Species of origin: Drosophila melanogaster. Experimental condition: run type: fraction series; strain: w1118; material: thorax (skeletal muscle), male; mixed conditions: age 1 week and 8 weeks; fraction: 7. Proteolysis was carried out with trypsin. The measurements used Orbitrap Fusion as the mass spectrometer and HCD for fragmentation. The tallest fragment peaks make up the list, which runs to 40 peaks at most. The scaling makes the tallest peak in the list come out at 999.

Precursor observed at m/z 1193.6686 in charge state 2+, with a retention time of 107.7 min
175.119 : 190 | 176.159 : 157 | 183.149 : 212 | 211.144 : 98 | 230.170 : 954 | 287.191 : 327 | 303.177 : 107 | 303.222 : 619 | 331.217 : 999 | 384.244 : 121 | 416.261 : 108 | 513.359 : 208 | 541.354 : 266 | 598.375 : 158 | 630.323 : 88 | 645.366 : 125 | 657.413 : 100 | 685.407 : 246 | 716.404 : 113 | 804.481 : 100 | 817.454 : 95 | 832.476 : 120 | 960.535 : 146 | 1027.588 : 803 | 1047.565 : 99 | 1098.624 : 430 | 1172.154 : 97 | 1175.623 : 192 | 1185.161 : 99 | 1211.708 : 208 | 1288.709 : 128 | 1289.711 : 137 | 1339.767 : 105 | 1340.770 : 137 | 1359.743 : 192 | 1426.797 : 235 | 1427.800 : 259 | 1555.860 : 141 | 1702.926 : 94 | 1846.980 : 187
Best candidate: [TMT6plex]-TPIGSFQSQLAPLTATQLGAR
Certainty: 99%
Mods: a TMT 6/10/11-plex tag on the N-terminus; Precursor error: +0.3 ppm; Matched intensity: 88%; Bond coverage: 16 of 20; From protein: Acetyl-CoA acetyltransferase 1, isoform A (Acat1, Q9W3N9); Residues: 33-53; Taxon: Drosophila melanogaster; Measured neutral mass: 2385.323 Da
Ion assignments: 331.217 b1; 230.170 tag ion; 1027.588 y10; 303.222 a1; 1098.624 y11; 541.354 b3; 1427.800 y14 13C; 685.407 b5; 1426.797 y14; 183.149 int. PI-CO; 513.359 a3; 1211.708 y12; 1175.623 b9; 1359.743 b11; 175.119 y1; 598.375 b4; 960.535 b7; 1340.770 y13 13C; 1289.711 b10 13C; 1288.709 b10; 645.366 y6; 832.476 b6; 716.404 y7; 416.261 y4; 303.177 y3; 1339.767 y13; 804.481 a6; 657.413 a5; 1185.161 p-NH3++; 1047.565 b8; 211.144 int. PI; 817.454 y8; 630.323 int. PIGSFQ